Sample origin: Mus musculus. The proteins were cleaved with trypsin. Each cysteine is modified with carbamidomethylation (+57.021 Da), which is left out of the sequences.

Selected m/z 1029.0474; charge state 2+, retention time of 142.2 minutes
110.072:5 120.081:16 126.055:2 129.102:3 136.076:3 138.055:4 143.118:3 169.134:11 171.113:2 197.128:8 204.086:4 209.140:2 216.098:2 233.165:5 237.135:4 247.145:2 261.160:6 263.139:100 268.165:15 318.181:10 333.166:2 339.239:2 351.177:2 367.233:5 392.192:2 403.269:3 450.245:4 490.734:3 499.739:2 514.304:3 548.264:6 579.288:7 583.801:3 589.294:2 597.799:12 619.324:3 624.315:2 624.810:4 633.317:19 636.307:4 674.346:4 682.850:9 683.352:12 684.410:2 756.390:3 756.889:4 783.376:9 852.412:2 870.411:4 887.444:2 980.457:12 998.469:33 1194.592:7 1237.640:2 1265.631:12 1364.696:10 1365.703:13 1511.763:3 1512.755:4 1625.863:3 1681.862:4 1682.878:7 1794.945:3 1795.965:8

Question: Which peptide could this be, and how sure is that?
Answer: HVNVEGFSQPVAVFLGIPF
Match confidence: 99%

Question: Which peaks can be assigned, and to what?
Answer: y_2 at 263.139; b_9 at 998.469; b_12^2+ at 633.317; imm(F) at 120.081; internal-PVA at 268.165; b_13 iso1 at 1365.703; b_9-H2O at 980.457; b_13^2+ iso1 at 683.352; b_12 at 1265.631; b_11^2+ at 597.799; internal-PV-CO at 169.134; b_13 at 1364.696; internal-AVF at 318.181; b_13^2+ at 682.850; b_7 at 783.376; internal-PV at 197.128; b_11 at 1194.592; b_5 at 579.288; b_16 iso1 at 1682.878; b_10^2+ at 548.264; internal-FL at 261.160; internal-PVAV at 367.233; internal-FL-CO at 233.165; imm(H) at 110.072; b_4 at 450.245; b_8 at 870.411; b_2 at 237.135; b_14 iso1 at 1512.755; b_6 at 636.307; b_16 at 1681.862; b_14^2+ iso1 at 756.889; internal-VA-CO at 143.118; b_17 at 1794.945; b_14 at 1511.763; b_14^2+ at 756.390; b_9-H2O^2+ at 490.734; internal-PVAVF at 514.304; internal-SQ at 216.098; b_9^2+ at 499.739; b_12-H2O^2+ at 624.315; a_2 at 209.140; internal-VA at 171.113; b_3 at 351.177; internal-VF at 247.145; b_3-H2O at 333.166

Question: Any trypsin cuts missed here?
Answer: No site was missed.

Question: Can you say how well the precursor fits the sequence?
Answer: m/z calculated: 1029.0464. Resulting error: +1.0 ppm.

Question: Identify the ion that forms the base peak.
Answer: Peak m/z 263.139 -> y_2: the last 2 residues (PF), charge 1+.